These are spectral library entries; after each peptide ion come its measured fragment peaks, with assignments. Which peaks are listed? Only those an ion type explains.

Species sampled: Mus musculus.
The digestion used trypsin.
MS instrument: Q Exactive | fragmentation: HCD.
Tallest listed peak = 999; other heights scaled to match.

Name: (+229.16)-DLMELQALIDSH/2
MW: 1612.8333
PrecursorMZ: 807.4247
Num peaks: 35
101.071 51 immonium Q
102.055 26 immonium E
104.053 10 immonium M
110.072 843 immonium H
138.066 11 y1-H2O
156.077 999 y1
157.134 19 internal-AL-CO
185.129 19 internal-AL
200.103 27 internal-QA
225.098 330 y2-H2O
230.170 89 intact tag
242.150 76 internal-LQ
243.109 337 y2
313.188 25 internal-LQA
340.125 53 y3-H2O
345.197 199 b1
358.136 160 y3
430.287 64 a2
453.210 29 y4-H2O
458.282 203 b2
471.219 48 y4
561.328 26 a3
584.305 26 y5
589.322 241 b3
690.370 63 a4
718.364 712 b4
803.454 28 a5
831.449 246 b5
931.512 40 a6
959.507 257 b6
1002.552 20 a7
1012.537 19 b7-H2O
1013.522 20 b7-NH3
1030.544 235 b7
1143.628 51 b8
Chance of being right: 99%

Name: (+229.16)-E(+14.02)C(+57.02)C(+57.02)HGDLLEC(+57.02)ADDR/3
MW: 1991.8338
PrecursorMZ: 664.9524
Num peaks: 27
110.071 674 immonium H
112.087 30 immonium R-NH3
133.043 69 immonium C(cam)
158.093 80 y1-NH3
175.119 500 y1
195.087 32 internal-HG
230.170 351 intact tag
273.119 65 y2-NH3
290.146 498 y2
310.115 53 y5-NH3²⁺
345.234 34 a1
373.229 124 b1
415.678 149 b4²⁺
444.189 140 b5²⁺
476.209 28 y4
501.703 999 b6²⁺
505.264 72 a2
533.259 198 b2
558.245 88 b7²⁺
636.241 98 y5
693.290 235 b3
747.273 29 y6-H2O
765.283 86 y6
878.369 81 y7
991.453 55 y8
1002.395 40 b6
1163.497 38 y10
Chance of being right: 90%

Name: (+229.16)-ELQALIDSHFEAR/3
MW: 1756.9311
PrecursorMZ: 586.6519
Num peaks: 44
101.071 73 immonium Q
110.072 507 immonium H
112.087 34 immonium R-NH3
120.081 42 immonium F
158.092 79 y1-NH3
175.119 281 y1
197.104 55 internal-SH-CO
207.088 34 internal-SH-H2O
225.098 200 internal-SH
229.118 28 internal-ID
229.130 76 y2-NH3
230.170 126 intact tag
246.156 616 y2
257.140 44 internal-HF-CO
277.118 55 internal-FE
285.135 92 internal-HF
322.115 51 internal-DSH-H2O
330.167 128 y5²⁺
331.218 92 a1
340.125 74 internal-DSH
359.213 359 b1
372.167 55 internal-SHF
373.683 36 y6²⁺
375.199 121 y3
431.195 33 y7²⁺
444.303 72 a2
472.297 451 b2
487.194 32 internal-DSHF
505.242 29 y4-NH3
522.268 389 y4
572.361 99 a3
600.356 999 b3
643.398 143 a4
654.367 35 b4-NH3
659.326 112 y5
671.393 948 b4
746.358 304 y6
756.481 57 a5
784.477 250 b5
843.373 33 y7-H2O
861.386 236 y7
897.563 30 b6
974.470 103 y8
1012.591 54 b7
Chance of being right: 99%